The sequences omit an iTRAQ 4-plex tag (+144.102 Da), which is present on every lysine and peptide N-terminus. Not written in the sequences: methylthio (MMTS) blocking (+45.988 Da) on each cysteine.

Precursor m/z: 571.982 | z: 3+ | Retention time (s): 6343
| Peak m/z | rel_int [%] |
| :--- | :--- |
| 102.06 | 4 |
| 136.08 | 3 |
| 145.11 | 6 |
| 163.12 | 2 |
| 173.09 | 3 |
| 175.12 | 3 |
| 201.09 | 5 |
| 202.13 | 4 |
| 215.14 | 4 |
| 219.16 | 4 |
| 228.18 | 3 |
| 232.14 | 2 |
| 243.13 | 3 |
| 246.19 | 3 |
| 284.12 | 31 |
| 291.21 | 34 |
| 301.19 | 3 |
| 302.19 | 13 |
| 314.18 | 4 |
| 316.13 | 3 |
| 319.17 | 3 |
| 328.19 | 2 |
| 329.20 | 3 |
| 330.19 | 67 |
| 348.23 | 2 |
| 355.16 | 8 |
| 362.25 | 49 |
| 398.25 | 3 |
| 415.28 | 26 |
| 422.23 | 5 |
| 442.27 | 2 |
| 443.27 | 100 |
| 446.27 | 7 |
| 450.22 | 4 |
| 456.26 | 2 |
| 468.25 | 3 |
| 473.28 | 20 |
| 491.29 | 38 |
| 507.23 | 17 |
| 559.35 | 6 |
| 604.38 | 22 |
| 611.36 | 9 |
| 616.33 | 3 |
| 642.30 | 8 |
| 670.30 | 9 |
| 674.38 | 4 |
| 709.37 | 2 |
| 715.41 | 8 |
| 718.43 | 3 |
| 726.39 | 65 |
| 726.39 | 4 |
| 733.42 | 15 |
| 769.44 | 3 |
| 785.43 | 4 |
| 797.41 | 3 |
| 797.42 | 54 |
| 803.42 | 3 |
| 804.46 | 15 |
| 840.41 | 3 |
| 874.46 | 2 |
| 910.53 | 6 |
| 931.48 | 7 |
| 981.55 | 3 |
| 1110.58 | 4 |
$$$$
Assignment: GQIPADALAEIEAK
Confidence: confident
Intensity explained: 79%
Residues whose order the peaks leave open: P4-A5
Interpreted peaks: 291.21 = y(1)+, 362.25 = y(2)+, 491.29 = y(3)+, 604.38 = y(4)+, 733.42 = y(5)+, 804.46 = y(6)+, 202.13 = b(1)+, 330.19 = b(2)+, 443.27 = b(3)+, 611.36 = b(5)+, 726.39 = b(6)+, 797.42 = b(7)+, 981.55 = b(9)+, 1110.58 = b(10)+, 473.28 = y(3)-H2O+, 715.41 = y(5)-H2O+, 709.37 = b(6)-NH3+, 302.19 = a(2)+, 415.28 = a(3)+, 769.44 = a(7)+, 173.09 = internal-AE-CO, 201.09 = internal-AE, 215.14 = internal-EI-CO, 243.13 = internal-EI, 284.12 = internal-PAD, 468.25 = internal-PADAL, 102.06 = imm. E, 145.11 = tag ion

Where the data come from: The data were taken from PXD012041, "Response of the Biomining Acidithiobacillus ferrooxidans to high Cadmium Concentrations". The sample originates from Acidithiobacillus ferrooxidans ATCC 53993. Experimental condition: strain: ATCC 53993; material: cells; itraq mix: control (114), adapted to 100 mM CdSO4 (115), 60 min shock in 75 mM CdSO4 (116). The digestion used trypsin. What were the spectra measured on? TripleTOF 5600.